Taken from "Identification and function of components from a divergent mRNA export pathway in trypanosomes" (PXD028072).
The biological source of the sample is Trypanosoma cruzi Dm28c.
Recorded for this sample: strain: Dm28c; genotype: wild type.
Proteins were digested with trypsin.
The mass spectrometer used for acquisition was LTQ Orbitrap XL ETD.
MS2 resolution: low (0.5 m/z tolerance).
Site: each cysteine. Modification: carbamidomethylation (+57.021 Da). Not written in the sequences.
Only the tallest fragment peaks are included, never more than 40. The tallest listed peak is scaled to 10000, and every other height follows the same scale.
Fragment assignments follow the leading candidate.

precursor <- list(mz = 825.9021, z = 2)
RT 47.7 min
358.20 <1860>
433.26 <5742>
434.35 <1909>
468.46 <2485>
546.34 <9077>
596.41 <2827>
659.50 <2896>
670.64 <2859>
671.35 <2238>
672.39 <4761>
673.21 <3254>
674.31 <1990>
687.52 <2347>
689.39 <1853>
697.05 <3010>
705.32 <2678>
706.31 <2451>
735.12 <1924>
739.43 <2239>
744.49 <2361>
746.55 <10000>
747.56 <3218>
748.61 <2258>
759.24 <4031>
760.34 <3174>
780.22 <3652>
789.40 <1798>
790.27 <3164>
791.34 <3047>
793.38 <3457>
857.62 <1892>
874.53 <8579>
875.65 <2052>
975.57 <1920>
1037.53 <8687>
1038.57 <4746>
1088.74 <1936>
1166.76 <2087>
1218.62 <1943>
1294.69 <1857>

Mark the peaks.
433.26 -> y3; 434.35 -> y3 13C; 546.34 -> y4; 596.41 -> b5-H2O; 659.50 -> y5; 746.55 -> y6; 747.56 -> y6 13C; 874.53 -> y7; 875.65 -> y7 13C; 1037.53 -> y8; 1038.57 -> y8 13C; 1218.62 -> b10; 1294.69 -> y10

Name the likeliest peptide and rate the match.
ELNEQYQSLIEER - 99%

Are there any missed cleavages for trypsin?
There are none.

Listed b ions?
b10.